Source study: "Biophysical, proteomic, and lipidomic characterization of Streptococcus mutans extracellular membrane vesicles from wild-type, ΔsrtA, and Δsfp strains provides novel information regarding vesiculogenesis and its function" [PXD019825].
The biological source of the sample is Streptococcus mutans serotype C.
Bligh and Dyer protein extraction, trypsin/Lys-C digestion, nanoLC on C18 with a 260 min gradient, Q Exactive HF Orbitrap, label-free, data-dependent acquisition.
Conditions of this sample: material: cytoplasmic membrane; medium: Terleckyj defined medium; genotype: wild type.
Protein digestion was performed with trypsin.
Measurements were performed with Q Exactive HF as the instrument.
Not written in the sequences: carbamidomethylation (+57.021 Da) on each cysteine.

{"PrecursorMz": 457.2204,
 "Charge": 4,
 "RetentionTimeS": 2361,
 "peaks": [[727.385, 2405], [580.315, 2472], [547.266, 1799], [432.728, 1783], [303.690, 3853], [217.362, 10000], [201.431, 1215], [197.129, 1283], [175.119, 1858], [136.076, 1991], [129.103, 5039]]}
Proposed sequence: TNQFEINDHFYNKR (probable)
Mods: none
Theoretical neutral mass: 1824.8543 Da
Precursor error: -1.0 ppm
Intensity explained: 37%
Bonds covered: 5 of 13
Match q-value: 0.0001
Observed mass: 1824.852 Da
Residues the ladder does not order: T1-I6, N7-D8, Y11-K13
Fragment ions: Imm-Y at 136.076, y1 at 175.119, y6 2+ at 432.728, y8 2+ at 547.266, y4 at 580.315, y5 at 727.385